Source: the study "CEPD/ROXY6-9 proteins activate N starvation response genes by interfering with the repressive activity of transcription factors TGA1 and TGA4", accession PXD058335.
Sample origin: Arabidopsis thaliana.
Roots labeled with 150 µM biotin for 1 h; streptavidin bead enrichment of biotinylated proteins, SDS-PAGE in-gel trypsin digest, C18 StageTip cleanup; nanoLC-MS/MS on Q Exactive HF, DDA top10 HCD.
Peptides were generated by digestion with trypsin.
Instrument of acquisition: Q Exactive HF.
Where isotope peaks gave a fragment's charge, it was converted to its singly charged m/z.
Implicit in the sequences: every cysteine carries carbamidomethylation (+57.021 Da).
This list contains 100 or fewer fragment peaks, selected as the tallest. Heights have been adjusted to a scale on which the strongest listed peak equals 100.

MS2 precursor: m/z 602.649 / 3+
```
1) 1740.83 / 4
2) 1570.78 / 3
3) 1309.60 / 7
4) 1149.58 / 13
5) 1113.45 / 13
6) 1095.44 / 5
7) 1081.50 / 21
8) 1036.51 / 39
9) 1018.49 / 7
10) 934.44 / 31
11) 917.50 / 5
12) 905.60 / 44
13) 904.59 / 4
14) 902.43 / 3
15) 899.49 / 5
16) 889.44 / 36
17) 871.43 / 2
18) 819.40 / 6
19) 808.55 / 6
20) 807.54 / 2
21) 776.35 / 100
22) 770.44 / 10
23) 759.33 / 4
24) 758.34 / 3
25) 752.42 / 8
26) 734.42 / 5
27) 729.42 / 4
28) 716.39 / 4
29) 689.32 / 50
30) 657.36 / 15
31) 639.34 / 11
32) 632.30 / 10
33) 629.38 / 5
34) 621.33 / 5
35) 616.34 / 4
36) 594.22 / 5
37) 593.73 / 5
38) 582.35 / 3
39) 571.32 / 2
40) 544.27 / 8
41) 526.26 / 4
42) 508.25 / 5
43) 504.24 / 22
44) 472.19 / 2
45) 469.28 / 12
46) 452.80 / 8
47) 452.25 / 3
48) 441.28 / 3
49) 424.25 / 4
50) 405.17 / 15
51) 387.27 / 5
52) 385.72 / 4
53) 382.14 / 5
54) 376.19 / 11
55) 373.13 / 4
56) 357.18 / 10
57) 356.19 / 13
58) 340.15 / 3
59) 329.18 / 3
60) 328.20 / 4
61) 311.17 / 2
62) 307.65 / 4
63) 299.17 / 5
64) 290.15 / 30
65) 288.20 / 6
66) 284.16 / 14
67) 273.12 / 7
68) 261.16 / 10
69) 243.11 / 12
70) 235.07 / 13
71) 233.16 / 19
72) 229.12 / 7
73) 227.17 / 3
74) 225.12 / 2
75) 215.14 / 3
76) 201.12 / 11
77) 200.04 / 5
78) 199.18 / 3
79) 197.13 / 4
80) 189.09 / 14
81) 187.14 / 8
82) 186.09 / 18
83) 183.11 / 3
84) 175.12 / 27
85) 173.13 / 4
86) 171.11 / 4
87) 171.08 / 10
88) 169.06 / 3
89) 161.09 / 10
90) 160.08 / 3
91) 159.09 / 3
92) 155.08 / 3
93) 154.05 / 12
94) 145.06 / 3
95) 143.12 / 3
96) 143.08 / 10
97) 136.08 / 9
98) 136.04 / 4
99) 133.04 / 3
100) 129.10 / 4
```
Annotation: 143.12 (internal IG-28), 145.06 (internal SG), 161.09 (a2), 171.08 (b2-18), 171.11 (internal IG), 173.13 (internal LS-28), 175.12 (y1), 183.11 (internal LS-18), 186.09 (internal GQ), 187.14 (internal TI-28), 189.09 (b2), 197.13 (internal TI-18), 199.18 (internal IL-28), 201.12 (internal LS), 215.14 (internal TI), 227.17 (internal IL), 233.16 (internal LF-28), 243.11 (internal GGQ), 261.16 (internal LF), 273.12 (y2-17), 284.16 (b3-18), 290.15 (y2), 299.17 (internal GQI), 307.65 (y5-18^2), 356.19 (internal IGGQ), 405.17 (y3), 504.24 (y4), 526.26 (b6-18), 544.27 (b6), 632.30 (y5), 639.34 (b7-18), 657.36 (b7), 689.32 (y6), 752.42 (b8-18), 758.34 (y7-18), 759.33 (y7-17), 770.44 (b8), 776.35 (y7), 871.43 (y8-18), 889.44 (y8), 899.49 (b9-18), 917.50 (b9), 1018.49 (y9-18), 1036.51 (y9), 1149.58 (y10)
Likeliest peptide: STIGGQILFLSGQVDDR
Reliability: 99%
Monoisotopic mass: 1804.9319 Da | Explained intensity: 62% | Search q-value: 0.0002 | Observed mass: 1804.925 Da